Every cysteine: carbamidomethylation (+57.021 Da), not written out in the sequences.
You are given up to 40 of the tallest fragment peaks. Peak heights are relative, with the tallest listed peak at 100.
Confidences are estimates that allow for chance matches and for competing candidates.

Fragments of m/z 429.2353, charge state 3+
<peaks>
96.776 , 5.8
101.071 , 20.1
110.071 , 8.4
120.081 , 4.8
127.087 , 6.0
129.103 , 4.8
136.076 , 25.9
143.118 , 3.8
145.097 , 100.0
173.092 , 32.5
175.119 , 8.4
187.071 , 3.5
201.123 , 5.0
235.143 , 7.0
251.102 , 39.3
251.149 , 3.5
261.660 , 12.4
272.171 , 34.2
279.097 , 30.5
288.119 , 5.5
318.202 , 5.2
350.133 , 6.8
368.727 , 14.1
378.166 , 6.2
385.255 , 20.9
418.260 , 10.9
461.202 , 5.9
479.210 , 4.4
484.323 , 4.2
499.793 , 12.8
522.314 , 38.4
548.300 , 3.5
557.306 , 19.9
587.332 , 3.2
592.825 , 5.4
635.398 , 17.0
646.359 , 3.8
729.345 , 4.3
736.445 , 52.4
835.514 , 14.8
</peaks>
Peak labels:
110.071,immonium H
136.076,immonium Y
145.097,a2
173.092,b2
175.119,y1
187.071,internal AD
201.123,internal VT
251.102,internal DY-CO
251.149,internal LH
261.660,y4++
272.171,y2
279.097,internal DY
288.119,b3
318.202,y5++
350.133,internal ADY
368.727,y6++
378.166,internal DYV
385.255,y3
418.260,y7++
479.210,internal DYVT
499.793,y8++
522.314,y4
548.300,y9-H2O++
557.306,y9++
592.825,y10++
635.398,y5
736.445,y6
835.514,y7
Best match: TADYVTLHIPR
ID confidence: very strong, 99%
Next best: -
Modifications: none; Chemical formula: C58H92N16O17; Calculated monoisotopic mass: 1284.6826 Da; Precursor error: +1.1 ppm; Share of listed intensity explained: 88%; Bond coverage: 10 of 10; Measured neutral mass: 1284.684 Da; Order taken from the database: none

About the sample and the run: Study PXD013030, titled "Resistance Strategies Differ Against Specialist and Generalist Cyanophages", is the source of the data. The study examines how naturally resistant marine Synechococcus cyanobacteria resist infection by specialist and generalist cyanophages, and whether resistance acts outside the cell (blocking entry) or inside it (arrest during infection). Proteomics was run on cyanobacterial cultures infected with cyanophages, plus an uninfected culture. The sample: organism: Synechococcus; treatment: cyanophage infection. Cleavage enzyme: trypsin. MS/MS on Q Exactive, fragmentation by HCD.